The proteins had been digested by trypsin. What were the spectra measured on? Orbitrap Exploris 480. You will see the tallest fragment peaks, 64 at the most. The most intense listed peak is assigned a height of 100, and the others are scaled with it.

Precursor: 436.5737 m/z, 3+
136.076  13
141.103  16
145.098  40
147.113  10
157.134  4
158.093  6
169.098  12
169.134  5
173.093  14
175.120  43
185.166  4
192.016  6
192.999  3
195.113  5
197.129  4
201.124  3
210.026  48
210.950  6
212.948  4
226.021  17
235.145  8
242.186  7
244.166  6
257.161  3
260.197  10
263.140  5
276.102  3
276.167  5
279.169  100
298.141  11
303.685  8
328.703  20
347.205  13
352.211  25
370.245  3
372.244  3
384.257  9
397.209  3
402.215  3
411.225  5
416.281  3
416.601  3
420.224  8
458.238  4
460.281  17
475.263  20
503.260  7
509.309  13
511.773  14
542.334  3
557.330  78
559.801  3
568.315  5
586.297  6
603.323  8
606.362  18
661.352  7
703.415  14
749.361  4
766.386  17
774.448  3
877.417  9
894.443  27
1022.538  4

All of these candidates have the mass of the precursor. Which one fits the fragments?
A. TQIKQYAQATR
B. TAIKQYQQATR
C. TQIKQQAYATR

The answer is TAIKQYQQATR, option B. Count of matched b and y ions: 4 for A, 12 for B and 3 for C.

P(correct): 99%
Peak labels: y1+ (175.120), y2+ (276.167), y3+ (347.205), y4+ (475.263), y5+ (603.323), y6+ (766.386), y7+ (894.443), y8+ (1022.538), y8++ (511.773), y9++ (568.315), b2+ (173.093), b5+ (542.334), y1-NH3+ (158.093), y4-NH3+ (458.238), y5-NH3+ (586.297), y6-NH3+ (749.361), y7-NH3+ (877.417), y8-NH3++ (503.260), y9-NH3++ (559.801), a2+ (145.098), internal IKQ (370.245), internal KQY (420.224), Y immonium (136.076)